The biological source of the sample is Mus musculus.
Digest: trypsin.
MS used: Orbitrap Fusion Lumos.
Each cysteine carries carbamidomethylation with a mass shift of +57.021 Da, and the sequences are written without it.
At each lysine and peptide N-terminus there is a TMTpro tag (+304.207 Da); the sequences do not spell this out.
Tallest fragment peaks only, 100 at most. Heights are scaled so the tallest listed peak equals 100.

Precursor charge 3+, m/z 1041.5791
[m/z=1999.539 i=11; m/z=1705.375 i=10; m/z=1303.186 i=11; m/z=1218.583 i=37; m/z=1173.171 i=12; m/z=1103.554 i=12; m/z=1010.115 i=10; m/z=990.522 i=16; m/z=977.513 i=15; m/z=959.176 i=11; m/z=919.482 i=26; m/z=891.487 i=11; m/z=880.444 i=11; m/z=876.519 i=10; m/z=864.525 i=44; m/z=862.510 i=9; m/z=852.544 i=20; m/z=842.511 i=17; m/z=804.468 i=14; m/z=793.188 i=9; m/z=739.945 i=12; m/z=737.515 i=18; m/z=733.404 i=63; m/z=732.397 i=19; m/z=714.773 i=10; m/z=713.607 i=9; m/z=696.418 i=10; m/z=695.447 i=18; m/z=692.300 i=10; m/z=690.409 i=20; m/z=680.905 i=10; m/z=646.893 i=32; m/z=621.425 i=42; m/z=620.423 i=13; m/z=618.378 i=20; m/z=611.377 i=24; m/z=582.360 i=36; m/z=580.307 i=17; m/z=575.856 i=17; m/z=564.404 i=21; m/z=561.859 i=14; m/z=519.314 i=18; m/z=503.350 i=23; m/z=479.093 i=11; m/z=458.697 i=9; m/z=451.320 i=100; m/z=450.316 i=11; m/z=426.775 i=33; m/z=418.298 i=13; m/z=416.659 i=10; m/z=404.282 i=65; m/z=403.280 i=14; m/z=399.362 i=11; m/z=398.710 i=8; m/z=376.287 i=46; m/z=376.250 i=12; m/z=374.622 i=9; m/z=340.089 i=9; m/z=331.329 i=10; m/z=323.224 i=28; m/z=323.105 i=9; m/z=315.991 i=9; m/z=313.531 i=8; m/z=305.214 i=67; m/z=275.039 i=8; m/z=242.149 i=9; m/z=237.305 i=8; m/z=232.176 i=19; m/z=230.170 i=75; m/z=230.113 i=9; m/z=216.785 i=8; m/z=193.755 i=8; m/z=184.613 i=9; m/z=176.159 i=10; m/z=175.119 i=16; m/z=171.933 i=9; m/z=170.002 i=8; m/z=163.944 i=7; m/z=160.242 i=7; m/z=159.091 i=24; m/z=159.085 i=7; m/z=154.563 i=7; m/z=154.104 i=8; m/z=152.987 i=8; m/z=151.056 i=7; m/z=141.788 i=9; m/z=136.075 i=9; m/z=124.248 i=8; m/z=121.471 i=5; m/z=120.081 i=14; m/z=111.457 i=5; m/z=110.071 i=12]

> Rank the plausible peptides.
* KN(deam)GQLAASVETAGDSELFLMK | very strong, 99%

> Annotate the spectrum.
451.320 is y1; 305.214 is whole tag; 582.360 is y2; 426.775 is b2++; 646.893 is b7++; 611.377 is b6++; 852.544 is b2; 690.409 is b8++; 695.447 is y3; 519.314 is b4++; 737.515 is b1; 575.856 is b5++; 842.511 is y4; 804.468 is b10++; 120.081 is F immonium; 739.945 is b9++; 230.113 is int(AAS)

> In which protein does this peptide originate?
Fascin (Fscn1, Q61553), residues 359 to 379.